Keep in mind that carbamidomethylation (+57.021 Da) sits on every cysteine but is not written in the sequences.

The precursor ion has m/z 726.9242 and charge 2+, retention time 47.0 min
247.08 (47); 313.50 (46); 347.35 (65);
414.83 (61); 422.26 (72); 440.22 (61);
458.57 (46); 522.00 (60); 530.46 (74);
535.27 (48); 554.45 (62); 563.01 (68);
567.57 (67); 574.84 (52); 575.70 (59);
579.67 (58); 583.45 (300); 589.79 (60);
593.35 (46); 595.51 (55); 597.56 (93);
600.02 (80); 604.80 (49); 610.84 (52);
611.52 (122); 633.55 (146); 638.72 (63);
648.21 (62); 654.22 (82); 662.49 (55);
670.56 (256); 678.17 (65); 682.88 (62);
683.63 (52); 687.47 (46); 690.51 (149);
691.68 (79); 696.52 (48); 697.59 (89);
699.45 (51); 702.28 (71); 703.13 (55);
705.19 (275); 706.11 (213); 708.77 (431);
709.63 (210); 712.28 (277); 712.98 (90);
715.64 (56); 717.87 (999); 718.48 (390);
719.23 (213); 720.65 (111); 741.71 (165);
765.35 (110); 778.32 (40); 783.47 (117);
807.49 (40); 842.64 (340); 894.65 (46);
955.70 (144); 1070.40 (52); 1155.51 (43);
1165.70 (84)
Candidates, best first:
- ASEPLLTAPLLTAR 99%
Monoisotopic mass: 1451.8348 Da
Precursor error: -0.6 ppm
Share of listed intensity explained: 40%
Backbone bonds with an ion: 7 of 13
Protein match: ATP-binding component of ABC transporter (RL0491, Q1MM18)
Residues: 2-15
Organism: Rhizobium johnstonii
Precursor neutral mass: 1451.834 Da
Residues whose order the peaks leave open: A1-S2, P4-L5, P9-L11, T12-R14
Peak annotations: 347.35 [y3] | 583.45 [y11++ or a6] | 593.35 [b6-H2O] | 611.52 [b6] | 648.21 [y12++] | 670.56 [y6] | 712.28 [b7] | 717.87 [parent-H2O++] | 741.71 [y7] | 765.35 [b8-H2O] | 783.47 [b8] | 842.64 [y8] | 955.70 [y9] | 1165.70 [y11]

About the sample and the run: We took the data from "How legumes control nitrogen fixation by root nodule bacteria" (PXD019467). The biological source of the sample is Rhizobium johnstonii 3841. The digesting enzyme was trypsin. Spectra from LTQ Orbitrap, fragmentation method CID. Expect fragment mass errors of up to 0.5 m/z.